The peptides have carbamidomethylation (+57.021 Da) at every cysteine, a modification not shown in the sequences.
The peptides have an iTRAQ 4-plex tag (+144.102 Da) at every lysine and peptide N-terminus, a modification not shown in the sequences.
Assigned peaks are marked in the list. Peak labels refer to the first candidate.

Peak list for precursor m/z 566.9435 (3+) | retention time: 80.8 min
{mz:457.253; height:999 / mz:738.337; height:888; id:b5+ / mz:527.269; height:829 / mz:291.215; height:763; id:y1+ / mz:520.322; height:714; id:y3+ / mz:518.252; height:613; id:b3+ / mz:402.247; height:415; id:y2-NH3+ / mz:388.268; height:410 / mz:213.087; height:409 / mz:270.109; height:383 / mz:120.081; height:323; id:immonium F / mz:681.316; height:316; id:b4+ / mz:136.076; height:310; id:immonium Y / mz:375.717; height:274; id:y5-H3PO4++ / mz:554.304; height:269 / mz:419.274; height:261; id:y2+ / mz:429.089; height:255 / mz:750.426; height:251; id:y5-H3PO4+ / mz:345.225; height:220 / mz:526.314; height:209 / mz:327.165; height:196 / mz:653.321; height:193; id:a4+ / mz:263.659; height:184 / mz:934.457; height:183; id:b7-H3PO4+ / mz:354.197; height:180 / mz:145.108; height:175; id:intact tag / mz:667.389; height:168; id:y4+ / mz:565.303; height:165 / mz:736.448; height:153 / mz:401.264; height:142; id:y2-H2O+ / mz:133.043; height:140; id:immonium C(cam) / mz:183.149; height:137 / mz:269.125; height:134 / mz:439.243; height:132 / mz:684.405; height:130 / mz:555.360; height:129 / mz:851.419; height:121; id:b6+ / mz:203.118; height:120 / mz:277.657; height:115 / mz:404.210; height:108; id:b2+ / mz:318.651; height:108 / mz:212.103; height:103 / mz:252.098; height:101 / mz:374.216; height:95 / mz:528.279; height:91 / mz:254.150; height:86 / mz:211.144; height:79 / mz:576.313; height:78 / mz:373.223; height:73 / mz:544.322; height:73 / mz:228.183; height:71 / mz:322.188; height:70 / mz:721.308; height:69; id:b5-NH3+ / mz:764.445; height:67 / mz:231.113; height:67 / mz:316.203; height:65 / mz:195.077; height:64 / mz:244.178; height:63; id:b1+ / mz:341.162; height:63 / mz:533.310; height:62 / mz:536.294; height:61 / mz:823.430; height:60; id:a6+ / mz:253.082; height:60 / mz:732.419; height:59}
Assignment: VCNYGLT[Phospho]FTQK, very strong, 99%
Modified residues: phosphorylation on T7 | Elemental formula: C67[13C]6H116N17[15N]2O23PS | Monoisotopic mass: 1697.8092 Da | Precursor mass error: -0.3 ppm | Cleavages seen: 10 of 10 | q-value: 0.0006 | Organism: Homo sapiens | Residues the ladder does not order: none

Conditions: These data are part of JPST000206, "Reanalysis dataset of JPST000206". The sample under study is from Homo sapiens. Enzymatic digestion was performed using trypsin. Recorded on LTQ Orbitrap Velos.